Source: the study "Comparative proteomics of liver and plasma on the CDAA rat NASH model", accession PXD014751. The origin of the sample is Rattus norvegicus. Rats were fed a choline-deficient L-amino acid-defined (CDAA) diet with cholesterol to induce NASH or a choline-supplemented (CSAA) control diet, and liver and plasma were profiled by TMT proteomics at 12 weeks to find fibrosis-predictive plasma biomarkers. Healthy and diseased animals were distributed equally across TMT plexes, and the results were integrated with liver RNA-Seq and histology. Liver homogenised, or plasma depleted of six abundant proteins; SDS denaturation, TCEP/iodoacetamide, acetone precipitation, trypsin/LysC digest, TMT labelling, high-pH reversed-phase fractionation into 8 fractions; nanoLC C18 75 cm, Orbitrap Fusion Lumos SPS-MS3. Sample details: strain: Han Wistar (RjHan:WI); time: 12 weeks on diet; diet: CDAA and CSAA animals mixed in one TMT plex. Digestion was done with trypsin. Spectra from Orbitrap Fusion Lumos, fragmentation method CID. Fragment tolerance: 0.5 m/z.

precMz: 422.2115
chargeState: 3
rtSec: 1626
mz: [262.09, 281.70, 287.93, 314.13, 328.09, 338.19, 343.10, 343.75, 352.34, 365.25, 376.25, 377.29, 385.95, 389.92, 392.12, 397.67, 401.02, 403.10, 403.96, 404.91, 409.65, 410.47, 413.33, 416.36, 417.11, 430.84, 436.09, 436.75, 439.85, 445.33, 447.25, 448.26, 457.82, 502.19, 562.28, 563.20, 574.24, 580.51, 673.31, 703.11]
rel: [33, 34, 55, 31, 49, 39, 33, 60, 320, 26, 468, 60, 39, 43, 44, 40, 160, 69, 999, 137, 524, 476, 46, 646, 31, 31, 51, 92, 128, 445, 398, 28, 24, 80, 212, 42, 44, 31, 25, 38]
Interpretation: GHHAGNEDAK(tmt), 98%
PTMs: a TMT 6/10/11-plex tag on K10
Formula: C49[13C]4H82N17[15N]O18
Precursor mass error: -2.6 ppm
Intensity explained: 57%
Backbone bonds with an ion: 5 of 9
Measured neutral mass: 1263.613 Da
Residues whose order the peaks leave open: G1-A4, G5-N6
Assignments:
* 376.25 = y1 +K(tmt)
* 447.25 = y2 +A
* 562.28 = y3 +D
* 403.10 = b4
* 574.24 = b6 +GN
* 352.34 = b7²⁺ +E
* 409.65 = b8²⁺ +D
* 445.33 = b9²⁺ +A
* 673.31 = y4-H2O
* 314.13 = b3-H2O
* 401.02 = b8-H2O²⁺ or b8-NH3²⁺
* 416.36 = parent-H2O³⁺
* 377.29 = y1 iso1
* 448.26 = y2 iso1
* 563.20 = y3 iso1